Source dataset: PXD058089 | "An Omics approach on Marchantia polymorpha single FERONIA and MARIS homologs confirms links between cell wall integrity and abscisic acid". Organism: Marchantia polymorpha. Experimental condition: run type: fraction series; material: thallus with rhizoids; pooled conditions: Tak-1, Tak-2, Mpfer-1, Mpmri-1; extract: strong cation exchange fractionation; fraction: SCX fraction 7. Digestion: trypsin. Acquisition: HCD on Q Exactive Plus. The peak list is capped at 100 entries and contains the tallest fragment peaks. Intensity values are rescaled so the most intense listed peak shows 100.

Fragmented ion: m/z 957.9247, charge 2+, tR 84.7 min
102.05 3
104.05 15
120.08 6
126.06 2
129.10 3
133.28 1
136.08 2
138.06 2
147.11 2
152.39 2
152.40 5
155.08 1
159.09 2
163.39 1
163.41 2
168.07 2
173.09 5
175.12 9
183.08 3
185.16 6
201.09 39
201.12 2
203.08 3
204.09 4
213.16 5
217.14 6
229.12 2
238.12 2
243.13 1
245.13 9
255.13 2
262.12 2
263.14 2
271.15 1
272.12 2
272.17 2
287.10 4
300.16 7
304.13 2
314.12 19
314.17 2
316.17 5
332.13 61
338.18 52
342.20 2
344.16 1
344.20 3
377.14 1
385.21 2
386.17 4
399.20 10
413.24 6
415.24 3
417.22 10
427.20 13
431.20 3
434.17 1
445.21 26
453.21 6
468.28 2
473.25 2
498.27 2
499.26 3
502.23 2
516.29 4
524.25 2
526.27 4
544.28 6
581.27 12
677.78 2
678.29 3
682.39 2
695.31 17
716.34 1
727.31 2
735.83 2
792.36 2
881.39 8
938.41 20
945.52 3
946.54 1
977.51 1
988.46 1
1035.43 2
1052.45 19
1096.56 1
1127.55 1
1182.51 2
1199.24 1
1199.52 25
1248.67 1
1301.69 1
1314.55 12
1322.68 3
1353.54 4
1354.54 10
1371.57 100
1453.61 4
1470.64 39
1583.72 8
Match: EAMLVGDFNGWNGADYR [very strong, 99%]
PTMs: none | Elemental formula: C84H119N23O27S | Monoisotopic mass: 1913.8366 Da | Mass error: -0.9 ppm | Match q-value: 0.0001
Peak assignments:
102.05 a1+
104.05 imm. M
120.08 imm. F
136.08 imm. Y
159.09 imm. W
173.09 a2+
175.12 y1+
183.08 b2-H2O+
185.16 internal LV-CO
201.09 b2+
203.08 internal AM
213.16 internal LV
217.14 internal ML-CO
245.13 internal ML
262.12 internal FN
272.12 internal VGD
304.13 a3+
314.12 b3-H2O+
316.17 internal AML
332.13 b3+
338.18 y2+
344.20 internal MLV
377.14 internal DFN
385.21 internal LVGD
415.24 internal AMLV
417.22 a4+
427.20 b4-H2O+
434.17 internal GDFN
445.21 b4+
453.21 y3+
524.25 y4+
526.27 b5-H2O+
544.28 b5+
581.27 y5+
677.78 y12-NH3++
678.29 y6-NH3+
695.31 y6+
727.31 y13-NH3++
735.83 y13++
792.36 y14++
881.39 y7+
938.41 y8+
1035.43 y9-NH3+
1052.45 y9+
1199.52 y10+
1314.55 y11+
1354.54 y12-NH3+
1371.57 y12+
1453.61 y13-NH3+
1470.64 y13+
1583.72 y14+